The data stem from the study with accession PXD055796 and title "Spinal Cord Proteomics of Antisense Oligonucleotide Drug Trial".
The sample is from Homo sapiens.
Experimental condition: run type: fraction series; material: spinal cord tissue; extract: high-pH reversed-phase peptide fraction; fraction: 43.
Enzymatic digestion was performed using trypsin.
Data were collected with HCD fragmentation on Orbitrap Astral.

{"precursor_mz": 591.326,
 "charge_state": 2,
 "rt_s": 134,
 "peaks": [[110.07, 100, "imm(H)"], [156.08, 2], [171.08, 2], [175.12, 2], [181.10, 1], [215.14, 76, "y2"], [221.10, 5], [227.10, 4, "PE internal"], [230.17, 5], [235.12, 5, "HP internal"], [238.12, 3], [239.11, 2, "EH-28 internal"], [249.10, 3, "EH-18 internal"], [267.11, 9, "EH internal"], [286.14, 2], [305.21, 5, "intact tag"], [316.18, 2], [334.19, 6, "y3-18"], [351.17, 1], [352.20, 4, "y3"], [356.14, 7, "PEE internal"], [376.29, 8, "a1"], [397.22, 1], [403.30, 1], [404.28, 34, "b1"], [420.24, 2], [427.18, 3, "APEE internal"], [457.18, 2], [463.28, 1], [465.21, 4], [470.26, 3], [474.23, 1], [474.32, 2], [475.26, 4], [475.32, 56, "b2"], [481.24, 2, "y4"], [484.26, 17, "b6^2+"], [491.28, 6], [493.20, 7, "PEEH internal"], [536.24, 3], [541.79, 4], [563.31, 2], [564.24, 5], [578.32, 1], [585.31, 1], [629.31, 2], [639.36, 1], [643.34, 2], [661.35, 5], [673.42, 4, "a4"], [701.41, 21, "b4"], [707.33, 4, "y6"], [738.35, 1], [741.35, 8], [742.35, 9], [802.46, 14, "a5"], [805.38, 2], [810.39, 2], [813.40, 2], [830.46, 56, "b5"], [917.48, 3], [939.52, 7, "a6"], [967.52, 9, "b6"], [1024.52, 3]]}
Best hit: (tmtpro)-VAPEEHPV
Confidence in the match: 0.95
Theoretical neutral mass: 1180.6413 Da
Share of listed intensity explained: 81%
Backbone bonds with an ion: 5 of 7
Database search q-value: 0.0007
Observed mass: 1180.637 Da
Termini: one end was not made by the enzyme